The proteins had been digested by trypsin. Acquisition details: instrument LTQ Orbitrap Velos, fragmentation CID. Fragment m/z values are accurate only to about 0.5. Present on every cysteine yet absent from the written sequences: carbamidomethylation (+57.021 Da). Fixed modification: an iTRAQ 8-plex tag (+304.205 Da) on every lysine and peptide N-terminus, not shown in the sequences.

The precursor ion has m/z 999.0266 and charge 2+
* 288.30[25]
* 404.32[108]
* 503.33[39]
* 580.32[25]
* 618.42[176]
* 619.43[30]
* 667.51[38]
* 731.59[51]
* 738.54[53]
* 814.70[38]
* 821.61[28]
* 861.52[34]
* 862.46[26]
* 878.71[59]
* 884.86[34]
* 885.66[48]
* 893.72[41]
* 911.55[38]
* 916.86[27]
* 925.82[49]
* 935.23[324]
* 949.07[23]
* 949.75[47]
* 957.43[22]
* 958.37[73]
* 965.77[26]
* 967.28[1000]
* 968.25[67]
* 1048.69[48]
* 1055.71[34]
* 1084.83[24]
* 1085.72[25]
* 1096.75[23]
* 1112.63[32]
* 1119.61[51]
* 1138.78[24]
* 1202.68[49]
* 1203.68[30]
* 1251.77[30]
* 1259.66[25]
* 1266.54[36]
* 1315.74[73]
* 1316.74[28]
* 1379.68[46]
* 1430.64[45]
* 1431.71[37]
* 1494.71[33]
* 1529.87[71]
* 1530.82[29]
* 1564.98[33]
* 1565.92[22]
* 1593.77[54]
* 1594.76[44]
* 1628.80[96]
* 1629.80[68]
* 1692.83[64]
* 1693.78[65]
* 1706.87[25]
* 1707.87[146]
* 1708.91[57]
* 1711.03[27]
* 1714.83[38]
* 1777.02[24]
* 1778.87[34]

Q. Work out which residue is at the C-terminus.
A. That is glutamate (E).

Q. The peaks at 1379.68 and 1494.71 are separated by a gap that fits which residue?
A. They sit 115.03 apart, and that matches aspartate (D) (residue mass 115.03).

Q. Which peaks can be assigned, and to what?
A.
580.32  y2
667.51  y3
738.54  y4
885.66  y5
1048.69  y6
1119.61  y7
1379.68  y9
1494.71  y10
1593.77  y11
404.32  b1
503.33  b2
618.42  b3
731.59  b4
878.71  b5
949.75  b6
1112.63  b7
1259.66  b8
619.43  b3 isotope
1594.76  y11 isotope

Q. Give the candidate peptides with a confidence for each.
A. VVDLM[+15.9949]AYM[+15.9949]ASKE
Estimated confidence: almost certain

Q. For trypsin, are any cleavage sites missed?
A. 1, namely after K11.

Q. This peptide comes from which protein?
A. Glyceraldehyde-3-phosphate dehydrogenase (Gapdh, P04797, Rattus norvegicus), residues 322 to 333; number of other genes with the same peptide: 8.

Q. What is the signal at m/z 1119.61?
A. m/z 1119.61 corresponds to y7, i.e. the last 7 residues (AYMASKE), charge 1+.